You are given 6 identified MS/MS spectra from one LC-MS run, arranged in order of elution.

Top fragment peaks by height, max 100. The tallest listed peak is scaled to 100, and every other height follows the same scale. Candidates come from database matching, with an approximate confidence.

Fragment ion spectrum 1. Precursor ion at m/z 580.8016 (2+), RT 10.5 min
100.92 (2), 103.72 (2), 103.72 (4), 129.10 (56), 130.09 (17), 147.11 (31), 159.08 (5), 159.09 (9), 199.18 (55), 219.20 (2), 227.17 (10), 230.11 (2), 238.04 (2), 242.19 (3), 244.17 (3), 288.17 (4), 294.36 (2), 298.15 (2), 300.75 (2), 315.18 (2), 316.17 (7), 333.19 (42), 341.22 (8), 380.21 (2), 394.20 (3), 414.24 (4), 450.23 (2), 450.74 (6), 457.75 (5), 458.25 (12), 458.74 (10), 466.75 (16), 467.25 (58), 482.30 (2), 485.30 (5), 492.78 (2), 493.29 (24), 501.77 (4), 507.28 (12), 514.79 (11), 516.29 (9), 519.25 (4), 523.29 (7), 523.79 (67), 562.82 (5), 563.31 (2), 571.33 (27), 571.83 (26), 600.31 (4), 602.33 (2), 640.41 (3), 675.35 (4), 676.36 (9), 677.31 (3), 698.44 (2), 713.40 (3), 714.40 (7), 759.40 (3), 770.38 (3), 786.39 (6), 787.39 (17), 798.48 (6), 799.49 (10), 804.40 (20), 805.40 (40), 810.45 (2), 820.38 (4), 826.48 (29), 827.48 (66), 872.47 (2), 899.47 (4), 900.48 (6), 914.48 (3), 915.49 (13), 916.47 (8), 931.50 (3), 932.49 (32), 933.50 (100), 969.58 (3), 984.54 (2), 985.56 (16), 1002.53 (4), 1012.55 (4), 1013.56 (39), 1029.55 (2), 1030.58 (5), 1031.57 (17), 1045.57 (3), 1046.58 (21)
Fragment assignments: 147.11 = y1, 244.17 = y2, 341.22 = y3, 931.50 = y8, 1002.53 = y9, 501.77 = y9(2+), 159.08 = b2, 230.11 = b3, 820.38 = b8, 129.10 = y1-18, 130.09 = y1-17, 523.29 = y5-18
Top candidate: SAAFDKAEPPK (confidence 90%)
Formula: C52H81N13O17
Theoretical neutral mass: 1159.5873 Da
Precursor mass error: +1.1 ppm
Explained intensity: 13%
Cleavages seen: 5 of 10
Protein match: Cycloartenol synthase-like protein (Amuc_0525, B2UNZ3)
Taxon: Akkermansia muciniphila
Neutral mass: 1159.589 Da
Further peaks fit a co-eluting peptide: LLKERGEWK (2+), giving 227.17 = b2, 333.19 = y2, 519.25 = y4, 640.41 = b5, 675.35 = y5, 804.40 = y6, 826.48 = b7, 932.49 = y7

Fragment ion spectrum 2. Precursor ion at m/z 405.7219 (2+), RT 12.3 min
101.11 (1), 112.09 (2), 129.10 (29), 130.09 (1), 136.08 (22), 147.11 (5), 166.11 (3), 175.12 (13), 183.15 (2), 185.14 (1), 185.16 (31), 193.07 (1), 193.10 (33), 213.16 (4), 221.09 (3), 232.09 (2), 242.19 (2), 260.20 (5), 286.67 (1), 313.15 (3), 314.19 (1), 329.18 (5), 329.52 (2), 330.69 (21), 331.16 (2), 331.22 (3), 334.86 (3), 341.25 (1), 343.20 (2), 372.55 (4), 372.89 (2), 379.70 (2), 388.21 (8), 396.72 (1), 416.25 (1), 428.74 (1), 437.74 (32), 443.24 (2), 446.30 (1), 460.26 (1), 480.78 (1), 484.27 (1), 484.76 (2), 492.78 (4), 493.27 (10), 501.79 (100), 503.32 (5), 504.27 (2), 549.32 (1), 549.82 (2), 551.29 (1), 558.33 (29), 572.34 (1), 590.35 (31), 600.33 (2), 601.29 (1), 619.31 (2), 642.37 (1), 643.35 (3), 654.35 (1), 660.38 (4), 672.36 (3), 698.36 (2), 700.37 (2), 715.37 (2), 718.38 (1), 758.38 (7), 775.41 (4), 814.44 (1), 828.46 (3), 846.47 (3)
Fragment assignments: 147.11 = y1, 260.20 = y2, 446.30 = y4, 503.32 = y5, 590.35 = y6, 221.09 = b2, 129.10 = y1-18, 130.09 = y1-17, 242.19 = y2-18, 572.34 = y6-18, 286.67 = y6-18(2+), 193.10 = a2, 396.72 = p-18(2+), 232.09 = int SGS, 331.16 = int SGSV, 101.11 = imm K, 136.08 = imm Y
Top candidate: GYSGSVIK (confidence 99%)
Formula: C36H59N9O12
Theoretical neutral mass: 809.4283 Da
Precursor mass error: +1.1 ppm
Explained intensity: 30%
Cleavages seen: 5 of 7
Protein match: AsmA-like C-terminal domain-containing protein (Amuc_1639, B2UM15)
Taxon: Akkermansia muciniphila
Neutral mass: 809.429 Da
Further peaks fit a co-eluting peptide: VIKVDSIERR (3+), giving 175.12 = y1, 213.16 = b2, 331.22 = y2, 341.25 = b3, 460.26 = y3, 660.38 = y5, 775.41 = y6

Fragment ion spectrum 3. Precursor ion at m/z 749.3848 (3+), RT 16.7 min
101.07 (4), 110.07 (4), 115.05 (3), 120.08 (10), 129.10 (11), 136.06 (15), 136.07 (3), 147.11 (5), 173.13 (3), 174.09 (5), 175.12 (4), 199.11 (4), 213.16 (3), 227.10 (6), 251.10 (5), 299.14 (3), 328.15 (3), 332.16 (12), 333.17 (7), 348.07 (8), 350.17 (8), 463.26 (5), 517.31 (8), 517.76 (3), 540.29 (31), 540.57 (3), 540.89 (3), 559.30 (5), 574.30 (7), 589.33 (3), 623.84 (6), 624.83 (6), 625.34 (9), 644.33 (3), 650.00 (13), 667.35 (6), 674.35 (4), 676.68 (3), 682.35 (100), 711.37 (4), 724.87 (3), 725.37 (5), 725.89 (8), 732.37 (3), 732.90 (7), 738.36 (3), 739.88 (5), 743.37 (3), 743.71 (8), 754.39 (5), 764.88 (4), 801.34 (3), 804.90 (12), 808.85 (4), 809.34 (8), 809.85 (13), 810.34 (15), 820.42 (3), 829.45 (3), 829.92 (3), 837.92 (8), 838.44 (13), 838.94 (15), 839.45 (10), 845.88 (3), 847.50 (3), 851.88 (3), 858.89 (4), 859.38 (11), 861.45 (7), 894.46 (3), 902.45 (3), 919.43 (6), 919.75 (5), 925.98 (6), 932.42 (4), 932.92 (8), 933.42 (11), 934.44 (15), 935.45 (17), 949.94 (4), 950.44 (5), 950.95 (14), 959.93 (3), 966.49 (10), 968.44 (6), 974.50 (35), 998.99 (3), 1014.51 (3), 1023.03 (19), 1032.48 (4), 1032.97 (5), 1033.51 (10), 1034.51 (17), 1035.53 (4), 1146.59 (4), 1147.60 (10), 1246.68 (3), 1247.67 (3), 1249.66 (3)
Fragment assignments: 175.12 = y1, 517.31 = y5, 540.29 = y9(2+), 754.39 = y13(2+), 861.45 = y15(2+), 925.98 = y16(2+), 974.50 = y17(2+), 650.00 = y17(3+), 1023.03 = y18(2+), 682.35 = y18(3+), 711.37 = y19(3+), 299.14 = b3, 1014.51 = y18-17(2+), 174.09 = a2, 743.37 = p-18(3+), 743.71 = p-17(3+), 101.07 = imm Q, 136.07 = imm Y
Top candidate: NSPPEITGQKDYRQDAGTLR (confidence 90%)
Formula: C94H152N30O34
Theoretical neutral mass: 2245.1087 Da
Precursor mass error: +10.6 ppm
Explained intensity: 33%
Cleavages seen: 9 of 19
Protein match: Alkyl sulfatase and related hydrolase-like protein (Amuc_2022, B2UP61)
Taxon: Akkermansia muciniphila
Neutral mass: 2245.133 Da

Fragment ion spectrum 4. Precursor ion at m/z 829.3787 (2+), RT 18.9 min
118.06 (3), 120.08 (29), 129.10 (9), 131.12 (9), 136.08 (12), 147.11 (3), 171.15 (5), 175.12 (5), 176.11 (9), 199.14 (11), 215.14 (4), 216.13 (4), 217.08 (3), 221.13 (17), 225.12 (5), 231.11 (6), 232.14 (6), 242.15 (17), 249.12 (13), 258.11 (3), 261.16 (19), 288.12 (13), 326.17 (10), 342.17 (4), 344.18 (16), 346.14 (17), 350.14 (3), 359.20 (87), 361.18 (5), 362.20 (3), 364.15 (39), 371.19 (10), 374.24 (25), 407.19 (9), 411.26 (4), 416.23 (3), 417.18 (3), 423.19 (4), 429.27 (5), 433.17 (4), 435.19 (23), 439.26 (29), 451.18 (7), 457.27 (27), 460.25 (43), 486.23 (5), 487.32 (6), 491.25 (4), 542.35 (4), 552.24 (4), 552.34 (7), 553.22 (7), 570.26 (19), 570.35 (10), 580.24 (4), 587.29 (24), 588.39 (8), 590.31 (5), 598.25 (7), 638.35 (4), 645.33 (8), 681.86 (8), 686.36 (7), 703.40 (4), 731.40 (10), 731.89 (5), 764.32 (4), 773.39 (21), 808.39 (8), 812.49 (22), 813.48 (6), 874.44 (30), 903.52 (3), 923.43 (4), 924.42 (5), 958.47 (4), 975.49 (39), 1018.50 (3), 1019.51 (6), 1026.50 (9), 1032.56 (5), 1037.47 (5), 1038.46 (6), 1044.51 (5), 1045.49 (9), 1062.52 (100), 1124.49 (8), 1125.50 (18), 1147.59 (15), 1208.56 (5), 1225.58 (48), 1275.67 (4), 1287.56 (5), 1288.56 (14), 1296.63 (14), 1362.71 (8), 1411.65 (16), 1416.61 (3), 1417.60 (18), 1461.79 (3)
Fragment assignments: 175.12 = y1, 232.14 = y2, 361.18 = y3, 460.25 = y4, 645.33 = y6, 808.39 = y7, 923.43 = y8, 1037.47 = y9, 1124.49 = y10, 1287.56 = y11, 1416.61 = y12, 242.15 = b2, 371.19 = b3, 764.32 = y13-17(2+), 225.12 = b2-17, 136.08 = imm Y, 1038.46 = y9+i
Top candidate: LQEYSNDYGQVEGR (confidence 90%)
Formula: C70H104N20O27
Theoretical neutral mass: 1656.7380 Da
Precursor mass error: +2.9 ppm
Explained intensity: 13%
Cleavages seen: 11 of 13
Protein match: Ferredoxin (Amuc_1611, B2ULY7)
Taxon: Akkermansia muciniphila
Neutral mass: 1656.743 Da

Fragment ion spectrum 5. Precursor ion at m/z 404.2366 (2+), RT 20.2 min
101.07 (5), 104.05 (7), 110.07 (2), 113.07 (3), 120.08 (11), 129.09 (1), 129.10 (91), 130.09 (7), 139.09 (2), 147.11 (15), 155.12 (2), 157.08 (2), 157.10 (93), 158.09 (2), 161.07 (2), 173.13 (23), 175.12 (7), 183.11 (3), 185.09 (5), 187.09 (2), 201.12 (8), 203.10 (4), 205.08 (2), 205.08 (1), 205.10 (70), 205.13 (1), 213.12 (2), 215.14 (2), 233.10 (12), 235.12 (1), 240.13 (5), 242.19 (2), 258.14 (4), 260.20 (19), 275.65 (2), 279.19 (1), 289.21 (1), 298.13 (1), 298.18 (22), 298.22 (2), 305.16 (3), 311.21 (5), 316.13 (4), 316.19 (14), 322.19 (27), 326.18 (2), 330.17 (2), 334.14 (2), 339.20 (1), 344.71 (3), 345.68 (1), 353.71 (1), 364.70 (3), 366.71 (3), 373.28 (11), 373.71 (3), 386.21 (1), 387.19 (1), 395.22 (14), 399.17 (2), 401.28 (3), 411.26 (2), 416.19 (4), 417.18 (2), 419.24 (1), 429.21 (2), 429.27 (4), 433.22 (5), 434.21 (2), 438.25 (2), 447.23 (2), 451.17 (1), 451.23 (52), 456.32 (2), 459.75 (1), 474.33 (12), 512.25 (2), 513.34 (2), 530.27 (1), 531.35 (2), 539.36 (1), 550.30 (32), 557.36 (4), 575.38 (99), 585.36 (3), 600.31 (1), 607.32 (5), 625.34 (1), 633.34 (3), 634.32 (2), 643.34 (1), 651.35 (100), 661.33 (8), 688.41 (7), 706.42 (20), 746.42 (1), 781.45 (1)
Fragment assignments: 147.11 = y1, 260.20 = y2, 373.28 = y3, 474.33 = y4, 575.38 = y5, 706.42 = y6, 353.71 = y6(2+), 233.10 = b2, 334.14 = b3, 129.10 = y1-18, 130.09 = y1-17, 242.19 = y2-18, 456.32 = y4-18, 557.36 = y5-18, 279.19 = y5-18(2+), 688.41 = y6-18, 344.71 = y6-18(2+), 316.13 = b3-18, 417.18 = b4-18, 530.27 = b5-18, 643.34 = b6-18, 205.10 = a2, 298.18 = int TTL-18, 316.19 = int TTL, 429.27 = int TTLL, 447.23 = int MTTL, 104.05 = imm M
Top candidate: TMTTLLK (confidence 99%)
Formula: C35H66N8O11S
Theoretical neutral mass: 806.4572 Da
Precursor mass error: +1.8 ppm
Explained intensity: 46%
Cleavages seen: 6 of 6
Protein match: Sulfatase (Amuc_1755, B2UML7)
Taxon: Akkermansia muciniphila
Neutral mass: 806.459 Da
Further peaks fit a co-eluting peptide: GVTVEFR (2+), giving 157.10 = b2, 175.12 = y1, 258.14 = b3, 322.19 = y2, 451.23 = y3, 550.30 = y4, 651.35 = y5

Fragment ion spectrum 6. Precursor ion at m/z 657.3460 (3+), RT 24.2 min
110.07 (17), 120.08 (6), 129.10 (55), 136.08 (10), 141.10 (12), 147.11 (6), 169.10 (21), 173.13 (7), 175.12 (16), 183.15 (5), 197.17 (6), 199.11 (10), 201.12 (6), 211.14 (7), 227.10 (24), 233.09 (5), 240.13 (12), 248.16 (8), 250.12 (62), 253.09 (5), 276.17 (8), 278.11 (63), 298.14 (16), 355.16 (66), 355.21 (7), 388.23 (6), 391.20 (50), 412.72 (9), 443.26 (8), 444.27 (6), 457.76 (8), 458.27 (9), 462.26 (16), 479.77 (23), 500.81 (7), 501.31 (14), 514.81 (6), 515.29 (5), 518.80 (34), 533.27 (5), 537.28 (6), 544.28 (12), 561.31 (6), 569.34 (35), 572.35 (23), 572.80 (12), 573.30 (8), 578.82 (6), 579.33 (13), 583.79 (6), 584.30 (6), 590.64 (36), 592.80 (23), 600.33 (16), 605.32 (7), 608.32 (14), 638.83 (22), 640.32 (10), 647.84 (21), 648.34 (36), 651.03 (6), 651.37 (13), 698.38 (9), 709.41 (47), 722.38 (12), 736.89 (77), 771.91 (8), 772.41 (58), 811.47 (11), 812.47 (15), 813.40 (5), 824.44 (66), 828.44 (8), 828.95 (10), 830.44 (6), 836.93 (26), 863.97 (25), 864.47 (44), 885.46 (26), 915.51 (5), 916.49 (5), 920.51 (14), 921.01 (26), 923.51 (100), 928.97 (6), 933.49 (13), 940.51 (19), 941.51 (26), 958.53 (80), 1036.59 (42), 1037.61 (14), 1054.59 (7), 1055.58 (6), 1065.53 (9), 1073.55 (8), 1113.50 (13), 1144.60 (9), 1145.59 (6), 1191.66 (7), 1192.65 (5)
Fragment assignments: 175.12 = y1, 276.17 = y2, 561.31 = y4, 638.83 = y10(2+), 736.89 = y12(2+), 772.41 = y13(2+), 836.93 = y14(2+), 885.46 = y15(2+), 590.64 = y15(3+), 928.97 = y16(2+), 201.12 = b2, 647.84 = b12(2+), 544.28 = y4-17, 173.13 = a2
Top candidate: ISPEAPVPIMKMDRETR (confidence 99%)
Formula: C84H144N24O26S2
Theoretical neutral mass: 1969.0125 Da
Precursor mass error: +1.9 ppm
Explained intensity: 17%
Cleavages seen: 10 of 16
Protein match: Bifunctional protein HldE (hldE, B2UNE1)
Taxon: Akkermansia muciniphila
Neutral mass: 1969.016 Da
Further peaks fit a co-eluting peptide: KLALVHDHIEIEPSPIR (3+), giving 569.34 = y5, 698.38 = y6, 811.47 = y7, 940.51 = y8

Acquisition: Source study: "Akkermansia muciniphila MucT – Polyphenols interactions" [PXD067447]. The sample originates from Akkermansia muciniphila ATCC BAA-835. The sample: strain: MucT (ATCC BAA-835); material: cells; medium: basal medium; treatment: vehicle control; time: 12 h. The digestion used trypsin. Fragmentation by HCD; spectra measured on Orbitrap Exploris 480.